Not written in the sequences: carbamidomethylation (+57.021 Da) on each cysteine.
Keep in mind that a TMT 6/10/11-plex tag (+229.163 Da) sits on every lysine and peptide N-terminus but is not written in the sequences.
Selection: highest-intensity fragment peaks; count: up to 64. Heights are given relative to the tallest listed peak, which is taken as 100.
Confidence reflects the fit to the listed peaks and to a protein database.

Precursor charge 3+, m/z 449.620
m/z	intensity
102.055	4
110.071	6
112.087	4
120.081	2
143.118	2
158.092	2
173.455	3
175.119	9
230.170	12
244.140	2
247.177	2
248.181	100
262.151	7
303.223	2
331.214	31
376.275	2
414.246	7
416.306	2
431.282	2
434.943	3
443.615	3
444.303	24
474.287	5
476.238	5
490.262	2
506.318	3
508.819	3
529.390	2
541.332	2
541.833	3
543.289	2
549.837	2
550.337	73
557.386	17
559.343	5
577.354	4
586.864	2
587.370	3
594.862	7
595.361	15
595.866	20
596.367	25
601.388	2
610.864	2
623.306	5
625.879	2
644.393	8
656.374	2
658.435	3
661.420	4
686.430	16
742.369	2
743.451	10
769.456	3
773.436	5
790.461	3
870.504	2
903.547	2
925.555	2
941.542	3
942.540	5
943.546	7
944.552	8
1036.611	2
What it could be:
1. LTLEKER 35%
2. TLIEKER 25%
3. something else 40%
Identified fragments (best match): immonium E at 102.055, immonium R-NH3 at 112.087, y1-NH3 at 158.092, y1 at 175.119, cleaved tag at 230.170, y3^2 at 331.214, a2 at 416.306, parent-H2O^3 at 443.615, b2 at 444.303, a3 at 529.390, b3 at 557.386, b6^2 at 586.864, b6^2 M+1 at 587.370, y3-NH3 at 644.393, a4 at 658.435, y3 at 661.420, b4 at 686.430, y4-NH3 at 773.436, y4 at 790.461, y5 at 903.547

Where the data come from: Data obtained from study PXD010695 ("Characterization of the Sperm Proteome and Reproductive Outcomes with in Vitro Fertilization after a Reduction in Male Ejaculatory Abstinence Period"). organism=Homo sapiens. Experimental condition: material: sperm from semen; clinical group: normal. Digestion of the proteins employed trypsin. Instrument: Orbitrap Fusion, HCD.